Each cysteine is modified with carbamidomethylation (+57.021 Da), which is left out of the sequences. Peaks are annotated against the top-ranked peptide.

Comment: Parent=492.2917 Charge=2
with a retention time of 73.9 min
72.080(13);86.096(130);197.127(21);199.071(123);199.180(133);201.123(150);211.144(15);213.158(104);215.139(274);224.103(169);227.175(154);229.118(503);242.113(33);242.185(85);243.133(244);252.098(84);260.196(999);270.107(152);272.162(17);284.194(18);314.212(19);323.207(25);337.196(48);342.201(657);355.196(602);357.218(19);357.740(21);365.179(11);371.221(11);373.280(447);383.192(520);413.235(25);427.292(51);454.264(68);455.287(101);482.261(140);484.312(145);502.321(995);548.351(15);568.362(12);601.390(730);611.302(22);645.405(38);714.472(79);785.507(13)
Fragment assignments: y2 (260.196); y3 (373.280); y4 (502.321); y5 (601.390); y6 (714.472); y6++ (357.740); y7 (785.507); b2 (199.071); b3 (270.107); b4 (383.192); b5 (482.261); b6 (611.302); y2-H2O (242.185); y4-H2O (484.312); b3-H2O (252.098); b4-H2O (365.179); a3 (242.113); a4 (355.196); a5 (454.264); LL-CO internal (199.180); VE-CO internal (201.123); LV internal (213.158); EL-CO internal (215.139); LL internal (227.175); VE internal (229.118); EL internal (243.133); SAL internal (272.162); ALV internal (284.194); LVE internal (342.201); ALVE internal (413.235); LVEL internal (455.287); imm V (72.080); imm L/I (86.096)
Best candidate: [Gln->pyro-Glu]-QSALVELLK (prob. 0.99)
Modified residues: cyclisation to pyroglutamate on the N-terminus
Precursor error: -1.1 ppm
Protein: Albumin (ALB, P49064)
Residues: 550-558
Organism: Felis catus
Residues whose order the peaks leave open: Q1-S2, L8-K9

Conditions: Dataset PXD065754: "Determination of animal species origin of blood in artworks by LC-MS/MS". Sample details: extract: tryptic peptide digest. The protein sample was treated with trypsin for digestion. Acquisition was done on timsTOF HT.